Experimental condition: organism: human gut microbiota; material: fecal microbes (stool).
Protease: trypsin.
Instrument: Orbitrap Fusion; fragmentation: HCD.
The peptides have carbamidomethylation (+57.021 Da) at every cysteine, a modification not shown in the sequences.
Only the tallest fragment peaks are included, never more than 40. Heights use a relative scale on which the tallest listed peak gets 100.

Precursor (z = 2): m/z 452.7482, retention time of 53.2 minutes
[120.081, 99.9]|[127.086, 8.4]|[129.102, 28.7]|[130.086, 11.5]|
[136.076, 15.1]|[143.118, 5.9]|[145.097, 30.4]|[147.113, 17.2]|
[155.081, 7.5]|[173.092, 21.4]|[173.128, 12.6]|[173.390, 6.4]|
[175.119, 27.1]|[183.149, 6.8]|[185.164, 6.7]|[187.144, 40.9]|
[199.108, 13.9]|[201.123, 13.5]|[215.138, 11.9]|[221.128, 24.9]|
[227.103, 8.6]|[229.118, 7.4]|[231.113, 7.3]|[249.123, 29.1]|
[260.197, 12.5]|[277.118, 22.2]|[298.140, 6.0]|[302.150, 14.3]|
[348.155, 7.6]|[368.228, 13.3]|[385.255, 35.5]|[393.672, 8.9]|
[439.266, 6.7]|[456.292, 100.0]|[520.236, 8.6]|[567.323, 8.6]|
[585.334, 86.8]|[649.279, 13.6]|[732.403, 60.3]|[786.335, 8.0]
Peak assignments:
Imm-F 120.081
a2 145.097
b2-H2O 155.081
b2 173.092
y1 175.119
int. TF-CO 221.128
int. TF-H2O 231.113
int. TF 249.123
int. FQ(deam) 277.118
int. Q(deam)AP 298.140
b3-H2O 302.150
int. FQ(deam)A 348.155
y3-NH3 368.228
y3 385.255
y4-NH3 439.266
y4 456.292
b5 520.236
y5 585.334
y6 732.403
Ranked matches:
- ATFQ(deam)APLR (prob. 0.99)
Mods: deamidation on Q4; Molecular formula: C41H65N11O12; Calculated monoisotopic mass: 903.4814 Da; Precursor mass error: +0.5 ppm; Intensity explained: 69%; Bond coverage: 5 of 7; Neutral mass: 903.482 Da; Order taken from the database: A1-T2, P6-L7